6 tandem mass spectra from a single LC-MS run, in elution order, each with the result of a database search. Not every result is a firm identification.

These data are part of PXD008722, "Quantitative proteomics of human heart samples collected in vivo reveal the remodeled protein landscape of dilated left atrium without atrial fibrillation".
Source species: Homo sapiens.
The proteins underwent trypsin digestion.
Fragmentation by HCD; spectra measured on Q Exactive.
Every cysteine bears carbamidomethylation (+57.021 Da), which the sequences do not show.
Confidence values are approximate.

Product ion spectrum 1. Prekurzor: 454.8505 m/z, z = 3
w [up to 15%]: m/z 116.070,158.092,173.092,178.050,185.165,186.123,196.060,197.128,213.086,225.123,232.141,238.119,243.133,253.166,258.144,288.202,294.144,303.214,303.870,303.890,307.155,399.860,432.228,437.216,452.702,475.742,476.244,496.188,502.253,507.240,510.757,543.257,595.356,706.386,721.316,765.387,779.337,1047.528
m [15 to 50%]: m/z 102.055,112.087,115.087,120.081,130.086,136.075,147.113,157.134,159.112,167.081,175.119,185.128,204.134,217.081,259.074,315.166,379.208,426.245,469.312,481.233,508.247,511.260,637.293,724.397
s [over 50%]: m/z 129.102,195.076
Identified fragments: none made
First choice: none found
Precursor neutral mass: 1361.530 Da

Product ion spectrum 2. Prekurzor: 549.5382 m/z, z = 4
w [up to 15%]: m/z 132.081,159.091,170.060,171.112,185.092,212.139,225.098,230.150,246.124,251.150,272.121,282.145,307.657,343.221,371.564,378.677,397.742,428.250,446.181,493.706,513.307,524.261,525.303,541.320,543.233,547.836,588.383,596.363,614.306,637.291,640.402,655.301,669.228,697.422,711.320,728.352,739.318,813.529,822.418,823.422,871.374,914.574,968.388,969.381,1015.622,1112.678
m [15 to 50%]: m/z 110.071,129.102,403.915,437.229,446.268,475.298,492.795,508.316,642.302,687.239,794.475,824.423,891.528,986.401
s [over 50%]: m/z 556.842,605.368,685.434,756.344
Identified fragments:
y4 475.298
y5 +L 588.383
y6 +P 685.434
y6++ 343.221
y7 +K 813.529
y8 +T 914.574
y9 +T 1015.622
y9++ 508.316
y10 +P 1112.678
y10++ 556.842
y10+++ 371.564
y11++ +P 605.368
y11+++ 403.915
b3 +WLH 437.229
b4 +S 524.261
b5 +M 655.301
b6 +T 756.344
b6++ 378.677
b7 +D 871.374
b8 +D 986.401
b8++ 493.706
y1-H2O 129.102
y10-H2O++ 547.836
y11-H2O++ 596.363
b5-H2O 637.291
b8-H2O 968.388
a6 728.352
int TK-H2O 212.139
int HS 225.098
int TK 230.150
int LH 251.150
int PTTK 428.250
int PPTTK 525.303
imm(H) 110.071
imm(W) 159.091
First choice: WLHSMTDDPPTTKPLTARK (99%)
Share of listed intensity explained: 66%
Precursor neutral mass: 2194.124 Da
Stretches of unproven order: W1-H3, T16-K19

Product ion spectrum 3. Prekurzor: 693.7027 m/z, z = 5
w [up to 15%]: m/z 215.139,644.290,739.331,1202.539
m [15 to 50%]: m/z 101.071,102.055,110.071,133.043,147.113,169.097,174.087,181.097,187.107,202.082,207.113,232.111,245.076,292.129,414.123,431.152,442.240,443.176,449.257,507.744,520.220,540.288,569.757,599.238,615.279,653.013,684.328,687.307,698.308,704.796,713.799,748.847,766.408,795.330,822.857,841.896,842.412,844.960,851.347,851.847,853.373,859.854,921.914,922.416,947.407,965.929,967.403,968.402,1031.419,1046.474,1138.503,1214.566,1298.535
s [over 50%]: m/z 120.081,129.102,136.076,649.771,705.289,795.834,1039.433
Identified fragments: none made
First choice: none found
Precursor neutral mass: 3463.477 Da

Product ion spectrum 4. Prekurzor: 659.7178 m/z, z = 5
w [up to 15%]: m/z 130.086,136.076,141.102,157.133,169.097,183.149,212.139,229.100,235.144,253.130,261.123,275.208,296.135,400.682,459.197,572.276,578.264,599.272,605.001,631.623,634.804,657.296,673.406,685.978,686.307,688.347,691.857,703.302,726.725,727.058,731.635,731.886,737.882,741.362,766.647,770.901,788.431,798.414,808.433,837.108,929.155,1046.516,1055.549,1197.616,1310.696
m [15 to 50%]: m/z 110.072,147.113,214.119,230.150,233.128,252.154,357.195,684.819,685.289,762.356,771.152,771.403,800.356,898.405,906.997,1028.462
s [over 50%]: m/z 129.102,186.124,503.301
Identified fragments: none made
First choice: not identified
Precursor neutral mass: 3293.553 Da

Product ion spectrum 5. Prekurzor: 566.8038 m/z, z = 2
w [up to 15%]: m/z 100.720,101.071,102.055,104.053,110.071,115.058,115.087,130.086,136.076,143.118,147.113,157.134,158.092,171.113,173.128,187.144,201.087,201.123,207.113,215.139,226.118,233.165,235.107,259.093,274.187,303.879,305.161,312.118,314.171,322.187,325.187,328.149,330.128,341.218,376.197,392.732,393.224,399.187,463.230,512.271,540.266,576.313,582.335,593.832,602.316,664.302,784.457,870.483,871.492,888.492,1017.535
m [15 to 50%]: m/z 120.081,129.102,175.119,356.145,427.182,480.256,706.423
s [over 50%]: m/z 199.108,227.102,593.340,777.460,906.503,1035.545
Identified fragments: none made
First choice: none found
Precursor neutral mass: 1131.593 Da

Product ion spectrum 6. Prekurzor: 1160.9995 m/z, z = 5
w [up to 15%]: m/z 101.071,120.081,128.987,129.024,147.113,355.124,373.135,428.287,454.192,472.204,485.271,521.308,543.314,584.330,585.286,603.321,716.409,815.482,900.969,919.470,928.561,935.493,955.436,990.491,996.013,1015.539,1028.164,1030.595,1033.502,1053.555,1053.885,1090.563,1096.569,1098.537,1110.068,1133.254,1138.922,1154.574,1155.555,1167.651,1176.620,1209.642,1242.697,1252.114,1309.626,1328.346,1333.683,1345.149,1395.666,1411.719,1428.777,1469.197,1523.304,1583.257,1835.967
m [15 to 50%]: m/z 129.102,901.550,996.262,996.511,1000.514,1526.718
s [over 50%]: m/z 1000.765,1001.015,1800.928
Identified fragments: none made
First choice: no confident match
Precursor neutral mass: 5799.961 Da